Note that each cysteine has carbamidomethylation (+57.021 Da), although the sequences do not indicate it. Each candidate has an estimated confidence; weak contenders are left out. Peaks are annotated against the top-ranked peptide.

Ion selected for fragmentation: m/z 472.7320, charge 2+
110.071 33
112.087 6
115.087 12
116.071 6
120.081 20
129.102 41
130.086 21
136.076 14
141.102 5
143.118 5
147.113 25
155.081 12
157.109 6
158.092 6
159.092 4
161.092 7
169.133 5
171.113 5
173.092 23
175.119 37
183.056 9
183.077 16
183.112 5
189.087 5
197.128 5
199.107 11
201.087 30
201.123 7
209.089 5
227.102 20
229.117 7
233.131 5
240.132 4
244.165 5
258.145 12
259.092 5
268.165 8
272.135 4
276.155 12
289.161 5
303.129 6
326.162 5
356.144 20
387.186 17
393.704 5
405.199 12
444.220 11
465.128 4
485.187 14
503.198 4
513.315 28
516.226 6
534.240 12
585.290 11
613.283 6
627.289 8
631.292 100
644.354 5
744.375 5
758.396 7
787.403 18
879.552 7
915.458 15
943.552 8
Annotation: y1-H2O (129.102), y1-NH3 (130.086), y1 (147.113), a2 (173.092), b2-H2O (183.077), b2 (201.087), y2-H2O (258.145), y2 (276.155), int PEE (356.144), y3-H2O (387.186), y3 (405.199), int PEEE (485.187), y4-H2O (516.226), y4 (534.240), y5-H2O (613.283), y5 (631.292), y6 (744.375)
What it could be:
1. EAIPEEEK (prob. 99%)
Chemical formula: C40H65N9O17
Theoretical neutral mass: 943.4498 Da
Error: -0.4 ppm
Bond coverage: 6 of 7
Precursor neutral mass: 943.449 Da
Order not shown by the fragments: E1-A2

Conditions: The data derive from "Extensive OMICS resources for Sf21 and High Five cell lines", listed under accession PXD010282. Species in the dataset: Spodoptera frugiperda and Trichoplusia ni. Conditions of this sample: strain: Sf21; material: cells; extract: tryptic peptides, high pH reversed-phase prefractionated; method: MaxQuant Andromeda peak list, HCD FTMS. Digestion protease: trypsin. Where isotope peaks gave a fragment's charge, it was converted to its singly charged m/z.